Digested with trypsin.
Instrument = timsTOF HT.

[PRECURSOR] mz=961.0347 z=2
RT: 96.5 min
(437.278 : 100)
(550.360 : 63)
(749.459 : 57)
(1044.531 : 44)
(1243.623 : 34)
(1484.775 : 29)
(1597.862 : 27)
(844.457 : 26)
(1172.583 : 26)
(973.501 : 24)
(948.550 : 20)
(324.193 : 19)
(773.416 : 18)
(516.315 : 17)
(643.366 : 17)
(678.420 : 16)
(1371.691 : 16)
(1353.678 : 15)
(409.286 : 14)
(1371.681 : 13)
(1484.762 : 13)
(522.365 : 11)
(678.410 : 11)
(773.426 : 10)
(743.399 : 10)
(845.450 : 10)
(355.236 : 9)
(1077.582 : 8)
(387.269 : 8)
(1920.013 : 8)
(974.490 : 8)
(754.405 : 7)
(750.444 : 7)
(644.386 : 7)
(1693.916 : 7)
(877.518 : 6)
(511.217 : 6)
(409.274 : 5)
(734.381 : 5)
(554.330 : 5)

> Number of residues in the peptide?
Residue count: 17.

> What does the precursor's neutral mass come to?
In daltons, 1920.055, from (m/z − 1.00728) × 2.

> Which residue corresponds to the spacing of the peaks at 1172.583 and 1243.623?
The match is alanine (A): gap 71.040, residue mass 71.037.

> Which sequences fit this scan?
[Gln->pyro-Glu]-QVILLQAQAEAEQELVR (90%)

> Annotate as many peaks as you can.
324.193 (b3); 355.236 (internal LLQ); 387.269 (y3); 437.278 (b4); 516.315 (y4); 522.365 (a5); 550.360 (b5); 678.420 (b6); 734.381 (y13-17^2); 749.459 (b7); 773.416 (y6); 844.457 (y7); 877.518 (b8); 948.550 (b9); 973.501 (y8); 1044.531 (y9); 1077.582 (b10); 1172.583 (y10); 1243.623 (y11); 1353.678 (y12-18); 1371.691 (y12); 1484.775 (y13); 1597.862 (y14); 1693.916 (y15-17)

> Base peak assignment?
Identity of m/z 437.278: b4 - the first 4 residues (QVIL), charge 1+.

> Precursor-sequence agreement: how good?
Error in ppm: +12.1 (calculated m/z 961.0231).

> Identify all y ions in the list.
y3, y4, y6, y7, y8, y9, y10, y11, y12, y13 and y14.